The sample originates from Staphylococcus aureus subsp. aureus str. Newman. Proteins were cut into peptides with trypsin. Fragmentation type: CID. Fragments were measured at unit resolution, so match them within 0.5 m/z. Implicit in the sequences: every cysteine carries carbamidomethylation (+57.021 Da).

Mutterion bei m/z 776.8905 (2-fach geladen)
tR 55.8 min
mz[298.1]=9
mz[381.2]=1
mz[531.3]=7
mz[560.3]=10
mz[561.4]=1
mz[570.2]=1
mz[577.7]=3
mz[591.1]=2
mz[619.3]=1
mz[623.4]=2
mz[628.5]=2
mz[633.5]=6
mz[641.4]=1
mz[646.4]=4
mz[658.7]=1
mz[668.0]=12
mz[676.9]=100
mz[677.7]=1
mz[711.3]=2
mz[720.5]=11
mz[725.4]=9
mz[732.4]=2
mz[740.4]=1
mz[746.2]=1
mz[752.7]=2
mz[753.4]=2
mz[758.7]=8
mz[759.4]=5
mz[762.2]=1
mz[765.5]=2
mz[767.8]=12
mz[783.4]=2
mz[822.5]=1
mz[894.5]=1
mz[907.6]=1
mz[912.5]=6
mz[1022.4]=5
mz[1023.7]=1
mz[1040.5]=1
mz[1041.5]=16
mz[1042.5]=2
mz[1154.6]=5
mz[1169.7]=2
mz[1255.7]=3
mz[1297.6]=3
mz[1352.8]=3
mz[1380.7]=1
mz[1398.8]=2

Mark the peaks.
298.1 -> b3+; 531.3 -> y4+; 577.7 -> y9++; 623.4 -> b6-H2O+; 641.4 -> b6+; 646.4 -> y5+; 668.0 -> y11-H2O++; 676.9 -> y11++; 720.5 -> y12++; 765.5 -> y6-H2O+; 767.8 -> p-H2O++; 783.4 -> y6+; 912.5 -> y7+; 1022.4 -> b9+; 1041.5 -> y8+; 1042.5 -> y8+ isotope; 1154.6 -> y9+; 1169.7 -> b10+; 1255.7 -> y10+; 1297.6 -> b11+; 1352.8 -> y11+

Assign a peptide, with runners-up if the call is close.
#1 LSPTIEEHDFQTK[Label:13C(6)15N(2)] | 0.99

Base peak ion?
The m/z 676.9 peak is y11++, meaning the last 11 residues (PTIEEHDFQTK), charge 2+.